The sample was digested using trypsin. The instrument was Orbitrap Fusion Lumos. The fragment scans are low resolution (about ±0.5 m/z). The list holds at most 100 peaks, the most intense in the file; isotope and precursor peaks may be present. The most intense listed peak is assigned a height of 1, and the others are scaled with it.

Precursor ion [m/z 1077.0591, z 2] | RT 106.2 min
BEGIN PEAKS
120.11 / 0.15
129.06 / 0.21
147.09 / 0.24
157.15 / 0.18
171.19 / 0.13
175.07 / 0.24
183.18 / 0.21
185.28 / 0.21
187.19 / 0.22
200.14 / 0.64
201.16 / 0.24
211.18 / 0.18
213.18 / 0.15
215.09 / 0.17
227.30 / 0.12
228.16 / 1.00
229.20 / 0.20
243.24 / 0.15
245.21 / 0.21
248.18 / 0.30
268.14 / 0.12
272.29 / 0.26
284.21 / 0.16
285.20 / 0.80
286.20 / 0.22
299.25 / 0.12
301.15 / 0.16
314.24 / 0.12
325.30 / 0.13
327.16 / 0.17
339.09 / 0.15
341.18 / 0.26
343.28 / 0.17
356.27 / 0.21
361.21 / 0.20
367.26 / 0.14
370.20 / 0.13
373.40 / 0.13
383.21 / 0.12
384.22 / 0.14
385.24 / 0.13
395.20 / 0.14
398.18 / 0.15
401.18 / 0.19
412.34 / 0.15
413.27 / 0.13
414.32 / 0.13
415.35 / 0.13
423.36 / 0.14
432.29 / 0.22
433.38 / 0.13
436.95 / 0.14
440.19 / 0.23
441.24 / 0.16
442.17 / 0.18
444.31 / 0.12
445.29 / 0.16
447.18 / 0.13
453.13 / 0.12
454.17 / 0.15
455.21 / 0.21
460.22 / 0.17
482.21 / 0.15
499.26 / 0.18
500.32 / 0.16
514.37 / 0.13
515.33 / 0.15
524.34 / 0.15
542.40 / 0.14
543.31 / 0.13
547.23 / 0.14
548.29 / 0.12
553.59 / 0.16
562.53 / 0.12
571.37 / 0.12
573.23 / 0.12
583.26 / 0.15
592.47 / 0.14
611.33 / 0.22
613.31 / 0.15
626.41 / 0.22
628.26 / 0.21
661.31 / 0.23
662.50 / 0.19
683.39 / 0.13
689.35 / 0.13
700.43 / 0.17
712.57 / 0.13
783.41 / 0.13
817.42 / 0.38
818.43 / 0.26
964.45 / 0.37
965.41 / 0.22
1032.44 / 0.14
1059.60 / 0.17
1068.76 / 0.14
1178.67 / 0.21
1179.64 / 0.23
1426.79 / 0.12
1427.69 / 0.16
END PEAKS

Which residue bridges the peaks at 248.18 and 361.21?
The step is 113.03; leucine or isoleucine (L/I) has residue mass 113.08 and matches it.

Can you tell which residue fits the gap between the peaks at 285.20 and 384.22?
gap=99.02; residue=valine (V); residue mass=99.07

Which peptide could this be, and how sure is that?
NLGVDEVTFTLFGVNDALTK
Chance of being right: 99%
Also possible: n/a

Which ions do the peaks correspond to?
228.16: b2
285.20: b3
200.14: a2
817.42: y8
964.45: y9
248.18: y2
818.43: y8+i
147.09: y1
661.31: y6
611.33: b6-NH3
432.29: y4
965.41: y9+i
1178.67: y11
356.27: a4
628.26: b6
129.06: y1-H2O
361.21: y3
211.18: b2-NH3
499.26: b5
1059.60: y10-H2O or b10-NH3
343.28: y3-H2O
120.11: imm F
482.21: b5-NH3
547.23: y5
367.26: b4-NH3
384.22: b4
268.14: b3-NH3
1426.79: y13